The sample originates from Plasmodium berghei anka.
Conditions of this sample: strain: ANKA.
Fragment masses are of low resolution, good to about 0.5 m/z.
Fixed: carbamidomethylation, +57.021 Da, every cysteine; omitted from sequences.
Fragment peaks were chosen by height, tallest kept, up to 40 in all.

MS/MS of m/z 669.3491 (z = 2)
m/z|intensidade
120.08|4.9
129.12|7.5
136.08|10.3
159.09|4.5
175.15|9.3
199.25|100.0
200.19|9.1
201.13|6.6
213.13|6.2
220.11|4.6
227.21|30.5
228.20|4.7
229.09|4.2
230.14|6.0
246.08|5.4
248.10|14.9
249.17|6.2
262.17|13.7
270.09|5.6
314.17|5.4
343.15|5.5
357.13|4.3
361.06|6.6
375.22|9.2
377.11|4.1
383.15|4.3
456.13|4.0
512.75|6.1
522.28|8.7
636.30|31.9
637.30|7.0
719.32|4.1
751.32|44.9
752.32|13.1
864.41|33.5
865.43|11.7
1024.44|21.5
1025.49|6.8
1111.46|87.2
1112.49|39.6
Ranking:
1. IISCIDNFLSR [99%]
Molecular formula: C58H96N16O18S
Mass error: +2.0 ppm
Share of listed intensity explained: 80%
Residues the ladder does not order: none
Explained peaks: 175.15 y1, 262.17 y2, 375.22 y3, 522.28 y4, 636.30 y5, 751.32 y6, 864.41 y7, 1024.44 y8, 512.75 y8++, 1111.46 y9, 227.21 b2, 314.17 b3, 357.13 y3-H2O, 456.13 b4-H2O, 199.25 a2, 120.08 F immonium, 637.30 y5 isotope, 752.32 y6 isotope, 865.43 y7 isotope, 1025.49 y8 isotope, 1112.49 y9 isotope